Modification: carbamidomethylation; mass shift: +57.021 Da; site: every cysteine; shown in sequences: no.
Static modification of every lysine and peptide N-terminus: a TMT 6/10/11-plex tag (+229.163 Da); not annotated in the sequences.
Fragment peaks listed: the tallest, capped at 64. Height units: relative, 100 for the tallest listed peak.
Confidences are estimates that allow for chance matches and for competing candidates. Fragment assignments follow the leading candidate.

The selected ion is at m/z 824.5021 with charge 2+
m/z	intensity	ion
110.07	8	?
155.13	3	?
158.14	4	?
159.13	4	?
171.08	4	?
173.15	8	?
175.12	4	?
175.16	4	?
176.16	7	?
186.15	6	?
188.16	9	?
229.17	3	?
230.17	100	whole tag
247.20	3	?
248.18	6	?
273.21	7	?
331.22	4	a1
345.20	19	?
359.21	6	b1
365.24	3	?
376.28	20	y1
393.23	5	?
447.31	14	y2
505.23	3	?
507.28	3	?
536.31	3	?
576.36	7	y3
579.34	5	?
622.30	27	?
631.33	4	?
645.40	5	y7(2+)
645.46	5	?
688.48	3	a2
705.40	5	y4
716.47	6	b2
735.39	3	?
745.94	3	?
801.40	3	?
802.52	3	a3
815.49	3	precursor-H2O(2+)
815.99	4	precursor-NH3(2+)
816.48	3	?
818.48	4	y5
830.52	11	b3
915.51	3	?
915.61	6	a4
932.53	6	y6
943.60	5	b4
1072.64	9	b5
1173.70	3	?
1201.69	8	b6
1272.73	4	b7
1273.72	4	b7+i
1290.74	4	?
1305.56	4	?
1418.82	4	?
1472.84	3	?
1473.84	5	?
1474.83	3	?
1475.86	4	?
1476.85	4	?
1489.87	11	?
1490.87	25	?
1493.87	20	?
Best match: EKNLEEAK, 99%
Elemental formula: C64[13C]12H129N14[15N]3O22
Theoretical neutral mass: 1646.9812 Da
Error: +5.1 ppm
Intensity explained: 47%
Bonds covered: 7 of 7
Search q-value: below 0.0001
Protein: Asparagine--tRNA ligase, cytoplasmic (Nars1, Q8BP47)
Protein's organism: Mus musculus
Observed mass: 1646.990 Da

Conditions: The sample was sourced from Mus musculus. The sample: material: skeletal muscle. Digestion of the proteins employed trypsin. Which instrument? Q Exactive HF.